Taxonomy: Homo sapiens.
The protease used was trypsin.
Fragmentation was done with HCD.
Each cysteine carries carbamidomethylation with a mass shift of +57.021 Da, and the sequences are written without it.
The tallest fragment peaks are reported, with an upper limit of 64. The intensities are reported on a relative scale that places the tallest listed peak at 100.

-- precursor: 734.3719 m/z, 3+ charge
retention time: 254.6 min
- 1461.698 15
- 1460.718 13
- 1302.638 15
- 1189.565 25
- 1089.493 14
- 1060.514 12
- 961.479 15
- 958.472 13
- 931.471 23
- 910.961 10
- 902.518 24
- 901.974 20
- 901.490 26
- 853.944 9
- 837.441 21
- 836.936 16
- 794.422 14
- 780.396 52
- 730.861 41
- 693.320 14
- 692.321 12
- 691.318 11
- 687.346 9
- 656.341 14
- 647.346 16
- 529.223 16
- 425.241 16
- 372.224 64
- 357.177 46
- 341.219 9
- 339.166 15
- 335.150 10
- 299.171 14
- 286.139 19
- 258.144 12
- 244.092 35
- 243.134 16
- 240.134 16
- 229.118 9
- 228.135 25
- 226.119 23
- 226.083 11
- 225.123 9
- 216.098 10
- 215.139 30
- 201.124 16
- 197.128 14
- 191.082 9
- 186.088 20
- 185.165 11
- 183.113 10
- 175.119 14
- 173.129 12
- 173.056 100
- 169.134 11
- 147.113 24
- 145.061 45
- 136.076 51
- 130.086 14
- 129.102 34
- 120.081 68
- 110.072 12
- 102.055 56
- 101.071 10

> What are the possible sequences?
#1 (carb)-ELNELVSAIEEHFFQPQK	99%

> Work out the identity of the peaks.
173.056  b1
120.081  Imm-F
372.224  y3
102.055  Imm-E
780.396  y13++
357.177  LNE internal
145.061  a1
730.861  y12++
244.092  NE internal
129.102  y1-H2O
215.139  EL-CO internal
1189.565  y9
228.135  LN internal
147.113  y1
931.471  y7
226.119  QP internal
837.441  y14++ isotope
286.139  b2
529.223  b4
243.134  EL internal
647.346  y5
836.936  y14++
1302.638  y10
339.166  LNE-H2O internal
794.422  y6
130.086  y1-NH3
1460.718  y12
958.472  y16++
1060.514  y8
258.144  a2
110.072  Imm-H
226.083  NE-H2O internal
101.071  Imm-Q
216.098  NE-CO internal
225.123  EL-H2O internal
687.346  y11++

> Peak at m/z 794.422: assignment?
Ion: y6. m/z: 794.422. Corresponds to the last 6 residues (FFQPQK), charge 1+.

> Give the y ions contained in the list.
y1, y3, y5, y6, y7, y8, y9, y10, y11, y12, y13, y14 and y16.

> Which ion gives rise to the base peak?
The ion at m/z 173.056 is b1, corresponding to the first residue (E), charge 1+.

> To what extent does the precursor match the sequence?
The expected m/z is 734.3673, making the error +6.3 ppm.